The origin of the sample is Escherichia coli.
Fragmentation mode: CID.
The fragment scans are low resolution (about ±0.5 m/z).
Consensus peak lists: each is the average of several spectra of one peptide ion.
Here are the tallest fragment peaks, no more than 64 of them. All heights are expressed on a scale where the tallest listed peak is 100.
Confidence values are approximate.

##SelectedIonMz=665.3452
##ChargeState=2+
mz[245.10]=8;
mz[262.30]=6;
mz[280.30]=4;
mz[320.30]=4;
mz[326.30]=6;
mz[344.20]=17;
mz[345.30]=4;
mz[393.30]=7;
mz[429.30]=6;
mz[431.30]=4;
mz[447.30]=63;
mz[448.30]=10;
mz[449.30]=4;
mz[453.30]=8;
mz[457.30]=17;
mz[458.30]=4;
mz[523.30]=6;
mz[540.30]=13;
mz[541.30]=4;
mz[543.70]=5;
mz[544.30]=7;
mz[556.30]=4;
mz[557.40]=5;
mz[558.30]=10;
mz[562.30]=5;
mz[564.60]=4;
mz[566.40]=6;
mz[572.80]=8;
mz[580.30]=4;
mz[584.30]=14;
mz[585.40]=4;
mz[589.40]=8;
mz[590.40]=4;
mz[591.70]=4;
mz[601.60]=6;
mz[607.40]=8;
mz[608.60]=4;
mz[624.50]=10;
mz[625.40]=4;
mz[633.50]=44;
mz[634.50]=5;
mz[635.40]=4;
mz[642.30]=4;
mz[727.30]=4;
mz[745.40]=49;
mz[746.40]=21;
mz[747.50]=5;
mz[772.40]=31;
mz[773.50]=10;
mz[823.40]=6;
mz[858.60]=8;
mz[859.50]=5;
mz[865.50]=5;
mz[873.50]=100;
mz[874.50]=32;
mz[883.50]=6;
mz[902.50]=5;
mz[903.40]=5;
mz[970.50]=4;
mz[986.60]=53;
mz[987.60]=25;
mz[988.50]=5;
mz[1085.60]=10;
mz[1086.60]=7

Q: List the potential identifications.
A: M(ox)PVITLPDGSQR, probability 98%

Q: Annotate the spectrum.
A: {"447.30": "y4", "562.30": "y5", "772.40": "y7", "873.50": "y8", "986.60": "y9", "1085.60": "y10", "245.10": "b2", "344.20": "b3", "457.30": "b4", "558.30": "b5", "883.50": "b8", "544.30": "y5-18", "642.30": "y6-17", "326.30": "b3-18", "540.30": "b5-18", "865.50": "b8-18", "448.30": "y4 iso1", "458.30": "b4 iso1", "773.50": "y7 iso1", "874.50": "y8 iso1", "987.60": "y9 iso1", "1086.60": "y10 iso1"}

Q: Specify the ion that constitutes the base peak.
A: m/z 873.50 is due to y8, that is, the last 8 residues (TLPDGSQR), charge 1+.